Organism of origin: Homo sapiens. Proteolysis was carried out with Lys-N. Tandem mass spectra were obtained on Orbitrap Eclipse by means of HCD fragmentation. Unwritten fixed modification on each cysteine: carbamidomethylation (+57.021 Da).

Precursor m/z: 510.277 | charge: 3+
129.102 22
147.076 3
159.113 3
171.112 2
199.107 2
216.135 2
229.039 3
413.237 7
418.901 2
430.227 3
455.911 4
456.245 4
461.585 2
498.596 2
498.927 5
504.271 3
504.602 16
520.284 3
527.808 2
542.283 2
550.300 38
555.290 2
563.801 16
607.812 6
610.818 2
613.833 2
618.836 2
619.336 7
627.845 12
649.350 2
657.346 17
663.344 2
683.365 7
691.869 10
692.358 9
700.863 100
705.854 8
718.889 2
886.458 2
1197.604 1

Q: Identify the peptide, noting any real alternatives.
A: KSVDGRQIRVDQAG - high

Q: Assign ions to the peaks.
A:
y2	147.076
y10(2+)	550.300
y11(2+)	607.812
y12(2+)	657.346
y13(2+)	700.863
b2	216.135
b4	430.227
b11(2+)	627.845
b12(2+)	691.869
b2-17	199.107
b11-18(2+)	618.836
b11-17(2+)	619.336
b12-17(2+)	683.365
precursor-18(3+)	504.271
precursor-17(3+)	504.602

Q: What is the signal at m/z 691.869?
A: mz=691.869; ion=b12(2+); description=the first 12 residues (KSVDGRQIRVDQ), charge 2+